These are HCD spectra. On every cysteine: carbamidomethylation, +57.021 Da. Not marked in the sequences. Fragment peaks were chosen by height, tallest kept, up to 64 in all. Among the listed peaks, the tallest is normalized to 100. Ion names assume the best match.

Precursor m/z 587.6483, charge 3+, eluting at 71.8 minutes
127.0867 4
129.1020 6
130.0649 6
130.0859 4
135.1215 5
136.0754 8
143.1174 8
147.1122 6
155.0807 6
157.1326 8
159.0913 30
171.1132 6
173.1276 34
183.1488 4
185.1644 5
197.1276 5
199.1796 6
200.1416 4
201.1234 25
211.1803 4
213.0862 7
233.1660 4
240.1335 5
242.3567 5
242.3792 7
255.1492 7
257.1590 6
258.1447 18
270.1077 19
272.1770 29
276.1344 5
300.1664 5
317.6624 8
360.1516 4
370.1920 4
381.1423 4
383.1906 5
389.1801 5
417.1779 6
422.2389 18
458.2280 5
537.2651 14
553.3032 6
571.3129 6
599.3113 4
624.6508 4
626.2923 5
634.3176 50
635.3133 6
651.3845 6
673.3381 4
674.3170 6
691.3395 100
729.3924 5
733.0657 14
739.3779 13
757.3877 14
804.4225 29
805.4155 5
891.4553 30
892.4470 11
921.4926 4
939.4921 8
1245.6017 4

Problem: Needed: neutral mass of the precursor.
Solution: The expression (m/z − 1.00728) × 3 evaluates to 1759.923 Da.

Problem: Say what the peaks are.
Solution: 127.0867 int(GP-28), 129.1020 y1-18, 130.0859 y1-17, 143.1174 int(GL-28), 147.1122 y1, 155.0807 int(GP), 159.0913 immonium W, 171.1132 int(GL), 173.1276 int(LS-28), 201.1234 int(LS), 213.0862 int(PD), 257.1590 y2-18, 258.1447 y2-17, 270.1077 int(GPD), 272.1770 a2, 276.1344 int(FQ), 300.1664 b2, 317.6624 y5^2, 360.1516 int(PDF), 383.1906 int(IGPD), 417.1779 int(GPDF), 422.2389 y3, 537.2651 y4, 599.3113 b5, 634.3176 y5, 674.3170 y6-17, 691.3395 y6, 729.3924 a7, 739.3779 b7-18, 757.3877 b7, 804.4225 y7, 891.4553 y8, 939.4921 b9-18

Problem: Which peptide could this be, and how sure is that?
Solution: WIEGLTGLSIGPDFQK (confidence 0.99)